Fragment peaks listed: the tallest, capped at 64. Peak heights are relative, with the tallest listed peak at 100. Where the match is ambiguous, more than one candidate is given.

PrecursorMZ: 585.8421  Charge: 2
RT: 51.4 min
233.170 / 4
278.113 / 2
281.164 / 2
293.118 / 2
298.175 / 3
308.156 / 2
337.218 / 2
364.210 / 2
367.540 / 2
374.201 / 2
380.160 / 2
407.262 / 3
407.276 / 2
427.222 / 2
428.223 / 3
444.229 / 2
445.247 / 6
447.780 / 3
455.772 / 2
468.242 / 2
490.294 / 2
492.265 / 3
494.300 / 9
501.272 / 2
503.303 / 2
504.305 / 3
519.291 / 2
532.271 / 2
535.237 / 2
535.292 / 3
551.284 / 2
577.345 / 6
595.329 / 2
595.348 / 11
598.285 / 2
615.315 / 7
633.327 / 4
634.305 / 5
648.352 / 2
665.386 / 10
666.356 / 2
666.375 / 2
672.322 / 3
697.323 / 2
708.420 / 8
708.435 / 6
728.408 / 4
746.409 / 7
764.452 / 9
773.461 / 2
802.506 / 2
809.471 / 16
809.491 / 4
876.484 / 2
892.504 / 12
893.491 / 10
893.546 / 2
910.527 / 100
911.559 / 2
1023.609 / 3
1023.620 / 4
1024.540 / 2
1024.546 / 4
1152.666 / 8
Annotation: 407.26: y(3) | 494.30: y(4) | 595.35: y(5) | 298.18: y(5)++ | 708.44: y(6) | 809.47: y(7) | 910.53: y(8) | 455.77: y(8)++ | 1023.61: y(9) | 577.35: y(5)-H2O | 892.50: y(8)-H2O | 503.30: y(9)-H2O++ | 445.25: b(4)-H2O | 746.41: b(7)-H2O | 893.49: b(8)-H2O
Proposed peptide: FITTITSFLK (very high)
PTMs: none; Chemical formula: C57H91N11O15; Error: +0.0 ppm; Explained intensity: 57%; Protein's organism: Chryseobacterium nematophagum; Residues whose order the peaks leave open: F8-K10

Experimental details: Species sampled: Chryseobacterium nematophagum. The sample: material: culture supernatant (secreted proteins); genotype: wild type; time: overnight culture; extract: TCA precipitation. Proteins were digested with trypsin. The instrument was timsTOF HT.